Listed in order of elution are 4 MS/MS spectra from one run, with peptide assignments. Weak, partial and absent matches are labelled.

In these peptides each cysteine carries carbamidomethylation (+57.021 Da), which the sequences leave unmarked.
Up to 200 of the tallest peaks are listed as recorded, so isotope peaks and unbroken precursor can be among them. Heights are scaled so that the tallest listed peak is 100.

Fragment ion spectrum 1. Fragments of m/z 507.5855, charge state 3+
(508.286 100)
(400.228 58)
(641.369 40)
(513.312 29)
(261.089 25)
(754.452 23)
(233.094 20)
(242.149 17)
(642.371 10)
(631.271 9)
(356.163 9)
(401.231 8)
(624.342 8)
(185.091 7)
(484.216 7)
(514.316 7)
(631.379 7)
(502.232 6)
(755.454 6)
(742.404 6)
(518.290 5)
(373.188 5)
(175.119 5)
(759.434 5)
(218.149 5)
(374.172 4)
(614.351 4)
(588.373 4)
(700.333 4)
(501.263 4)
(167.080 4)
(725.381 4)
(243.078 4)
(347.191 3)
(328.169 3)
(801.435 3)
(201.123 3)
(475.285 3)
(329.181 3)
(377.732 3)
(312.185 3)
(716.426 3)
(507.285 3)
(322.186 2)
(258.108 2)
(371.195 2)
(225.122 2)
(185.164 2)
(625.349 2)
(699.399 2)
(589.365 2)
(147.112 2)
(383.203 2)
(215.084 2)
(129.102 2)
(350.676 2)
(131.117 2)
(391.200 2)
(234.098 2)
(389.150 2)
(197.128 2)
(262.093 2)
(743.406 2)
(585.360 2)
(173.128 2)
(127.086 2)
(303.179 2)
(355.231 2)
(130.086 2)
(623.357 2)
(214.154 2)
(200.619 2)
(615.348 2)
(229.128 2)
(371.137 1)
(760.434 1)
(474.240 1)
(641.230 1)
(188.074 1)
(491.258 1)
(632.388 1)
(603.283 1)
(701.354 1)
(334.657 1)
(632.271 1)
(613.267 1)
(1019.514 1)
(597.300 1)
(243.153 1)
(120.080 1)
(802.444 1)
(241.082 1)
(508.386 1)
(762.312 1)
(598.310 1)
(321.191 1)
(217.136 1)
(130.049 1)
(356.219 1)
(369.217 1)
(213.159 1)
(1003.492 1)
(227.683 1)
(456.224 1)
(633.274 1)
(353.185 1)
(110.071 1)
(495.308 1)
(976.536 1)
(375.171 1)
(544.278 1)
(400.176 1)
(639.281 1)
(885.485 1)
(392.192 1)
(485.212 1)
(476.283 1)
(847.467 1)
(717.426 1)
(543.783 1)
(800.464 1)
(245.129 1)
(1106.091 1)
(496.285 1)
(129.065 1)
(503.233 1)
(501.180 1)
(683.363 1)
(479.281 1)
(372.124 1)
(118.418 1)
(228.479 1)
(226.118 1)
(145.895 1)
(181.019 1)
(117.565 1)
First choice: MELQEMQLK(+43.01)EAK (45%); MEIQEMQLK(+43.01)EAK (45%)
Peak identities, assuming the first: 129.10 (y1-H2O+); 130.09 (y1-NH3+); 147.11 (y1+); 201.12 (y2-NH3+); 218.15 (y2+); 233.09 (a2+); 234.10 (a2+ isotope); 243.08 (b2-H2O+); 261.09 (b2+); 262.09 (b2+ isotope); 329.18 (y3-H2O+); 347.19 (y3+); 356.16 (b3-H2O+); 373.19 (int(MQL)); 374.17 (b3+); 484.22 (b4-H2O+); 501.26 (y4-NH3+); 502.23 (b4+); 503.23 (b4+ isotope); 518.29 (y4+); 613.27 (b5-H2O+); 614.35 (y5-NH3+); 615.35 (y5-NH3+ isotope); 631.27 (b5+); 631.38 (y5+); 632.27 (b5+ isotope); 632.39 (y5+ isotope); 633.27 (b5+ 2nd isotope); 742.40 (y6-NH3+); 743.41 (y6-NH3+ isotope); 759.43 (y6+); 760.43 (y6+ isotope); 762.31 (b6+); 1019.51 (y8+)

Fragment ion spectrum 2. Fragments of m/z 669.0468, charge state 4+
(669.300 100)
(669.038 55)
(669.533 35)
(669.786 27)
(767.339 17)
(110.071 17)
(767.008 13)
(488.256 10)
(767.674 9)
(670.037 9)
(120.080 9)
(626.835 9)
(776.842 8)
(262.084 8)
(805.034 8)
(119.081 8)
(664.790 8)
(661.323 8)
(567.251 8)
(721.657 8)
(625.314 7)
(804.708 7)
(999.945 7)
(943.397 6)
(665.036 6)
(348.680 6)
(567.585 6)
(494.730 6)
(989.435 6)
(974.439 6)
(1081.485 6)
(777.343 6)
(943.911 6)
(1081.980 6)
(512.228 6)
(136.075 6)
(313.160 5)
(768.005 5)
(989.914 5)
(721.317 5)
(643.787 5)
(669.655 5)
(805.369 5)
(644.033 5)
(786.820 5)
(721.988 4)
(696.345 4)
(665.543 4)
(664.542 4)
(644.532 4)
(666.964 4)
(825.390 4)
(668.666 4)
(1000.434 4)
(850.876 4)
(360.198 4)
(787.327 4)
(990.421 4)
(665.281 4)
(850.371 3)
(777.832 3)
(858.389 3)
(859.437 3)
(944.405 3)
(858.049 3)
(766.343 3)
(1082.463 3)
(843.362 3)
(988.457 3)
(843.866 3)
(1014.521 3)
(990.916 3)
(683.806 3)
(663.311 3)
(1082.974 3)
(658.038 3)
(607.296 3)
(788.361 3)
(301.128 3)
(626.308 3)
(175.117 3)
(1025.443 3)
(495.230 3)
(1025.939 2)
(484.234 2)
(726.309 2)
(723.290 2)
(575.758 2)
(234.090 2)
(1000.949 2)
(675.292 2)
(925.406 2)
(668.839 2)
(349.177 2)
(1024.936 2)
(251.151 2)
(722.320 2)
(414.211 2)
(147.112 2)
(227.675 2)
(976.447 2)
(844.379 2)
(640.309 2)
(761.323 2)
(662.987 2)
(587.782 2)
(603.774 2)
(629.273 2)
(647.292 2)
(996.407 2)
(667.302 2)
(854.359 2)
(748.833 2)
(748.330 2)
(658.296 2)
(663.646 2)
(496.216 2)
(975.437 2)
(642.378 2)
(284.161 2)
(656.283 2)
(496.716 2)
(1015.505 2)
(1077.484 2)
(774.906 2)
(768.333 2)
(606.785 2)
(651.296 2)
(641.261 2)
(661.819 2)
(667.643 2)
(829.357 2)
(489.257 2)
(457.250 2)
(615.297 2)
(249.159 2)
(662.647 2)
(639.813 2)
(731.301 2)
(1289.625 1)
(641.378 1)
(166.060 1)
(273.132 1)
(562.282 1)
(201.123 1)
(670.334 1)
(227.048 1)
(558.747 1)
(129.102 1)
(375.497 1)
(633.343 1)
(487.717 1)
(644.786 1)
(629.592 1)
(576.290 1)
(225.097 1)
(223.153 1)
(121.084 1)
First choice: TCLHYLGEFGEDQIYEAHQQGR plus a sodium ion in place of a proton (+21.982 Da), site not determined (90%)
Protein: Marginal zone B- and B1-cell-specific protein (MZB1, Q8WU39)
Peak identities: 110.07 (immonium H); 120.08 (immonium F); 121.08 (immonium F isotope); 136.08 (immonium Y); 175.12 (y1+); 223.15 (int(LH-CO)); 234.09 (a2+); 251.15 (int(LH)); 262.08 (b2+); 273.13 (int(HY-CO)); 301.13 (int(HY)); 313.16 (y5++); 348.68 (y6++); 360.20 (y3+); 414.21 (int(LHY)); 484.23 (a4+); 487.72 (b8++); 488.26 (y4+); 489.26 (y4+ isotope); 494.73 (y8++); 495.23 (y8++ isotope); 512.23 (b4+); 567.25 (y14+++); 567.59 (y14+++ isotope); 603.77 (y20++++); 606.79 (y10-NH3++); 615.30 (y10++); 625.31 (y5+); 629.27 (y16+++); 643.79 (y21++++); 644.03 (y21++++ isotope); 647.29 (a5+); 664.54 (prec-H2O++++); 664.79 (prec-NH3++++); 665.04 (prec-NH3++++ isotope); 665.28 (prec-NH3++++ 2nd isotope); 666.96 (y17+++); 667.30 (y17+++ isotope); 675.29 (b5+); 683.81 (y11++); 696.35 (y6+); 721.32 (y18+++); 721.66 (y18+++ isotope); 721.99 (y18+++ 2nd isotope); 722.32 (y18+++ 3rd isotope); 748.33 (y12++); 748.83 (y12++ isotope); 767.01 (y19+++); 767.34 (y19+++ isotope); 767.67 (y19+++ 2nd isotope); 768.01 (y19+++ 3rd isotope); 776.84 (y13++); 777.34 (y13++ isotope); 786.82 (b13++); 787.33 (b13++ isotope); 788.36 (b6+); 804.71 (y20+++); 825.39 (y7+); 843.36 (b14++); 843.87 (b14++ isotope); 850.37 (y14++); 850.88 (y14++ isotope); 858.05 (y21+++); 858.39 (y21+++ isotope); 943.40 (y16++); 974.44 (b8+); 975.44 (b8+ isotope); 976.45 (b8+ 2nd isotope); 988.46 (y8+); 999.95 (y17++); 1024.94 (b17++); 1025.44 (b17++ isotope); 1025.94 (b17++ 2nd isotope); 1081.49 (y18++); 1081.98 (y18++ isotope)

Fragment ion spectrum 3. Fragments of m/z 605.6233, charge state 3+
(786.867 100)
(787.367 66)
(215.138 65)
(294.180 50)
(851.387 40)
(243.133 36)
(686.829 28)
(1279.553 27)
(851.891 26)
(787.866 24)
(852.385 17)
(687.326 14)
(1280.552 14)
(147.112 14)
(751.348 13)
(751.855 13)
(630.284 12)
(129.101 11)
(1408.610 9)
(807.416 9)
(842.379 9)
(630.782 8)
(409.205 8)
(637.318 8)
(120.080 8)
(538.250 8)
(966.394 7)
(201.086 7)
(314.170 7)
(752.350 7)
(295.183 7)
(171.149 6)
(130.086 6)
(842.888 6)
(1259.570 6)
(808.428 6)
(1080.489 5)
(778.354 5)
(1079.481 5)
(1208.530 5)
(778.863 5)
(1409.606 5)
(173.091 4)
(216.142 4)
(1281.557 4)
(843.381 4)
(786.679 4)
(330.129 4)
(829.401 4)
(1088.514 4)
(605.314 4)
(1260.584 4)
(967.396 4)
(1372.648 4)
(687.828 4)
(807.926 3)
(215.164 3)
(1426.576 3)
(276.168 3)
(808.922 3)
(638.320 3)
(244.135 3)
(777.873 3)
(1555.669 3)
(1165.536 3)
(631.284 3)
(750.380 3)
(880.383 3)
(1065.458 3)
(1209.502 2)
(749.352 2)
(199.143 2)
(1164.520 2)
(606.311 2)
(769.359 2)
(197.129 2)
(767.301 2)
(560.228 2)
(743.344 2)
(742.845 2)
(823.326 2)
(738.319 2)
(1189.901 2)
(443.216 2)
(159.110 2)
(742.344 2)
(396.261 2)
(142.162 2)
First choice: not identified

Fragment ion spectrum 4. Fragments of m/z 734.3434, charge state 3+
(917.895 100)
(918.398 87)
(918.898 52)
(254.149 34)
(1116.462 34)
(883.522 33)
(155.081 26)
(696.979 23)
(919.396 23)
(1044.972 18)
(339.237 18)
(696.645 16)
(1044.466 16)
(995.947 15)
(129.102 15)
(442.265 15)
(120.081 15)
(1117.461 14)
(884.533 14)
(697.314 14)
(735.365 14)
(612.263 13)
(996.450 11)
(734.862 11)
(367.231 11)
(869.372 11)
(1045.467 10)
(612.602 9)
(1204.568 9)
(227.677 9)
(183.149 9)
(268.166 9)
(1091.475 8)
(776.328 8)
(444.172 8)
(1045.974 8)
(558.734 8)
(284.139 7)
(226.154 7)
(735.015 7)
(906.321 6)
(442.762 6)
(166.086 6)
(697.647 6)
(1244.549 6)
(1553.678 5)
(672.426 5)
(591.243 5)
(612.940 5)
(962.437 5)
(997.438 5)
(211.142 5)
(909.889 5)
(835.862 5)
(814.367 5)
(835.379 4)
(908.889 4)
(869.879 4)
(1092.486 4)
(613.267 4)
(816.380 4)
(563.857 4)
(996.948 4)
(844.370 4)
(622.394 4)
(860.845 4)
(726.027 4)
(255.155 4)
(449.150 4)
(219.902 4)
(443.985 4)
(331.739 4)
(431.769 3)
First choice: IPGVPWCFKPLQEAECTF, carrying a sodium ion in place of a proton (+21.982 Da) at an undetermined site (90%)
Protein: Trefoil factor 3 (TFF3, Q07654)
Peak identities: 120.08 (immonium F); 155.08 (int(PG)); 166.09 (y1+); 183.15 (a2+); 211.14 (b2+); 226.15 (int(KP)); 254.15 (int(PGV)); 255.16 (int(PGV) isotope); 268.17 (b3+); 284.14 (int(PW)); 339.24 (a4+); 367.23 (b4+); 444.17 (int(PWC)); 696.65 (y17+++); 696.98 (y17+++ isotope); 697.31 (int(PGVPWC)); 776.33 (y12++); 816.38 (int(PWCFKP)); 860.85 (y13-NH3++); 869.37 (y13++); 869.88 (y13++ isotope); 906.32 (y7+); 908.89 (y14-H2O++); 917.90 (y14++); 918.40 (y14++ isotope); 918.90 (y14++ 2nd isotope); 919.40 (y14++ 3rd isotope); 995.95 (y16++); 996.45 (y16++ isotope); 996.95 (y16++ 2nd isotope); 1044.47 (y17++); 1044.97 (y17++ isotope); 1045.47 (y17++ 2nd isotope); 1045.97 (y17++ 3rd isotope); 1116.46 (y9+); 1117.46 (y9+ isotope); 1244.55 (y10+)

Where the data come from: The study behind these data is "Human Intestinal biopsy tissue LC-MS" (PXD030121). The specimen is from Homo sapiens. Sample conditions: material: colon biopsy tissue; clinical group: severe ulcerative colitis; treatment: none (no infliximab history). Protein digestion was performed with trypsin. MS2 spectra: HCD, acquired on Orbitrap Exploris 480.